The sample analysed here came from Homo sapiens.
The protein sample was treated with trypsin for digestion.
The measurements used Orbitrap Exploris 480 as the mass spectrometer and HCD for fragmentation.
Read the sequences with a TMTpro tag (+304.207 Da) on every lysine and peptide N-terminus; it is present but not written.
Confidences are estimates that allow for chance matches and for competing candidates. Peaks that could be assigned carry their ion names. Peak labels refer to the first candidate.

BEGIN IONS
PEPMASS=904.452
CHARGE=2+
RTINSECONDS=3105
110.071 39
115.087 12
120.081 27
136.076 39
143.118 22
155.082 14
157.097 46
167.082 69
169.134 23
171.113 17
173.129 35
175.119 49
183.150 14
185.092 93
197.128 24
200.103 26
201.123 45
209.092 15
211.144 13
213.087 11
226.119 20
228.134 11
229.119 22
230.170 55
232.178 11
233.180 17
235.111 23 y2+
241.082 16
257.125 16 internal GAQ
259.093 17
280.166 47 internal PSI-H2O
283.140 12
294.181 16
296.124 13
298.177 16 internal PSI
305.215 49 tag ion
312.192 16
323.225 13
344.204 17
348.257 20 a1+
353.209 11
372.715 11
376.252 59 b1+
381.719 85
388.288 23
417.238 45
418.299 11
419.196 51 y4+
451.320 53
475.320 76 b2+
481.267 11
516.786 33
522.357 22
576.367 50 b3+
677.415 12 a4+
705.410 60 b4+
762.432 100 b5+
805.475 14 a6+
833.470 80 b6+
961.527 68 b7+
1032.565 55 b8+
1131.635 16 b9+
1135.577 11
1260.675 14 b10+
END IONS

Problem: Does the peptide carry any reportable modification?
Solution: No modification to report.

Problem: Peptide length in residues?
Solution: A total of 15 residues.

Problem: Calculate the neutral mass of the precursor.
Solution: The calculation (m/z − 1.00728) × 2 returns 1806.889 Da.

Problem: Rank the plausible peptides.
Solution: AVTEGAQAVEEPSIC (confident)